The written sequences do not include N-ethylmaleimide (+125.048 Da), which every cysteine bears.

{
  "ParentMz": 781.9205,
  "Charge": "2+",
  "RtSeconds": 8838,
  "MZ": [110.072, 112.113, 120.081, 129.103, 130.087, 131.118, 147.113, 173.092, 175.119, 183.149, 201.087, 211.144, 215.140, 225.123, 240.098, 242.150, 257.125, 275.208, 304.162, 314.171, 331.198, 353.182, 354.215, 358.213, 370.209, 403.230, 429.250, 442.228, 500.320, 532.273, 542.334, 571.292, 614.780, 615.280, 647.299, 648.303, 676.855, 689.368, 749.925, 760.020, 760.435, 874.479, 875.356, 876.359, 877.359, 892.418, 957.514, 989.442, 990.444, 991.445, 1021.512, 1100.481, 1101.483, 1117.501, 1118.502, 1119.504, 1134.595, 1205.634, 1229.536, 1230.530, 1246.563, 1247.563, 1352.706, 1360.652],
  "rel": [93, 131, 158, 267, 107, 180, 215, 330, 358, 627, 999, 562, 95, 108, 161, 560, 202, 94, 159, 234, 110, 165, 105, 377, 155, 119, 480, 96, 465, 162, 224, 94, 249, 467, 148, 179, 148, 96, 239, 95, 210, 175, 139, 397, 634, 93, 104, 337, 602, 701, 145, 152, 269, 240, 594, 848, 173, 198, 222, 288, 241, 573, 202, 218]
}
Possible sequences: {"[Delta:H(2)C(2)]-ALFALM[Oxidation]NPYPQKK": "85%", "something else": "15%"}
Modified residues: an acetaldehyde adduct on the N-terminus and oxidation on M6
Calculated monoisotopic mass: 1561.8327 Da
Share of listed intensity explained: 31%
Backbone bonds with an ion: 9 of 12
Protein match: Hypoxia up-regulated protein 1 (Grp170, O46067)
Order not shown by the fragments: A1-L2, P8-Y9, P10-Q11
Fragment assignments:
imm(F) 120.081
y(1)-H2O 129.103
y(1)-NH3 130.087
y(1) 147.113
a(2) 183.149
b(2) 211.144
y(2) 275.208
int(PQK) 354.215
b(3) 358.213
b(4) 429.250
y(4) 500.320
b(5) 542.334
y(11)^2+ 676.855
b(6) 689.368
prec-CH4SO^2+ 749.925
y(6) 760.435
y(7) 874.479
y(8)-CH4SO 957.514
y(8) 1021.512
y(9) 1134.595
y(10) 1205.634
y(11) 1352.706

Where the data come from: This sample is of Drosophila melanogaster origin. The sample: strain: S2R+; material: cells; genotype: control knockdown (lacZ dsRNA). Digest: trypsin. Measured on Q Exactive Plus (HCD).